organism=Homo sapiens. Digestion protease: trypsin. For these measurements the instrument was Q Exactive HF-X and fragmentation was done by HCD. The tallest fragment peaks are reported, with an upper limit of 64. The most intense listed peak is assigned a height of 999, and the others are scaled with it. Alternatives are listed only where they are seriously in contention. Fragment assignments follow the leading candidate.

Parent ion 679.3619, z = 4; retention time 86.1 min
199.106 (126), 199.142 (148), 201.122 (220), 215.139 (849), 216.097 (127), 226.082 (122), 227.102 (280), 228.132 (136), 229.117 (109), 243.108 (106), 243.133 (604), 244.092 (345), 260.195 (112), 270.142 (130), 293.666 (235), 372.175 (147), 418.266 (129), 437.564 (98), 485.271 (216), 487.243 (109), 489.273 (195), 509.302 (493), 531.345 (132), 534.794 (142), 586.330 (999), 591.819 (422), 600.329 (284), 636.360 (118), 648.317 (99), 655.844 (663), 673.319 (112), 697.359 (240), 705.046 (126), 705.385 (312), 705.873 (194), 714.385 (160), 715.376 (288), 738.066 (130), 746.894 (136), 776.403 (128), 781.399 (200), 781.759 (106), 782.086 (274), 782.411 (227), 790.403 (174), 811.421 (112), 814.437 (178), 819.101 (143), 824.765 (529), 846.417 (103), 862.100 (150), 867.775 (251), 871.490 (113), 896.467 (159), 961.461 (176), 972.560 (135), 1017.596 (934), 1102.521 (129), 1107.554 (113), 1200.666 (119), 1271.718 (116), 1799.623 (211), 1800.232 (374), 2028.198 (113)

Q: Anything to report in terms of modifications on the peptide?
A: No.

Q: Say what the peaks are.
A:
- y2, 260.20
- y8, 972.56
- y10, 1200.67
- y11, 1271.72
- y11 2+, 636.36
- y14 2+, 814.44
- y18 3+, 705.05
- y19 3+, 738.07
- y20 3+, 781.76
- y21 3+, 824.77
- y22 3+, 867.78
- b2, 243.13
- b3, 372.18
- b20 3+, 781.40
- b21 3+, 819.10
- a2, 215.14
- internal-KNIE, 485.27
- y18 3+ isotope, 705.39

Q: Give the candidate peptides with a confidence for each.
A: LEEMVTRLDQEVAEVDKNIELLK (99%)

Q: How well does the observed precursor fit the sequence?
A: -0.8 ppm, based on a calculated m/z of 679.3625.